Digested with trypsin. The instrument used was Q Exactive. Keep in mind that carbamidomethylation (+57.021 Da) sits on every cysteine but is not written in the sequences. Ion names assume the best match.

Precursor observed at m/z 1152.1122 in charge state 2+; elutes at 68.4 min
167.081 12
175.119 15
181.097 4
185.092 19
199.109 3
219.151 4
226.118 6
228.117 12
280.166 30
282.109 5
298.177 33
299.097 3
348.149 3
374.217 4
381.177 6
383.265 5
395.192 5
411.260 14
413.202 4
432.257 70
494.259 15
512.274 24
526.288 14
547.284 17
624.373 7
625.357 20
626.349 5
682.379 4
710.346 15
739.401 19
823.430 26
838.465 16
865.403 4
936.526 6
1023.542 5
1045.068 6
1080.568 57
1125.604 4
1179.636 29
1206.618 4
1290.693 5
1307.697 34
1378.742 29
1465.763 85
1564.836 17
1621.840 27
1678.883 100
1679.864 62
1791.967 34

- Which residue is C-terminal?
  Arginine (R)

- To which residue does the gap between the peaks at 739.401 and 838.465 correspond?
  That is a gap of 99.064, so it matches valine (V) (residue mass 99.068).

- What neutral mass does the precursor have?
  2302.210 Da. Working: subtract the proton mass 1.00728 from the m/z, then multiply by 2.

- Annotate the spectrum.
  175.119,y1
432.257,y4
547.284,y5
710.346,y6
823.430,y7
936.526,y8
1023.542,y9
1080.568,y10
1179.636,y11
1307.697,y12
1378.742,y13
1465.763,y14
1564.836,y15
1621.840,y16
1678.883,y17
1791.967,y18
1045.068,y21^2+
512.274,b5
625.357,b6
682.379,b7
739.401,b8
838.465,b9
381.177,b4-H2O
494.259,b5-H2O
167.081,internal PS-H2O
185.092,internal PS
280.166,internal PSL-H2O
298.177,internal PSL
411.260,internal PSLL
413.202,internal DPSL

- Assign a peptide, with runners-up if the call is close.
  #1 VDPSLLGGVSAQVGSILYDGSIR - 0.99

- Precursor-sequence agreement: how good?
  The error is -3.1 ppm, given a calculated m/z of 1152.1157.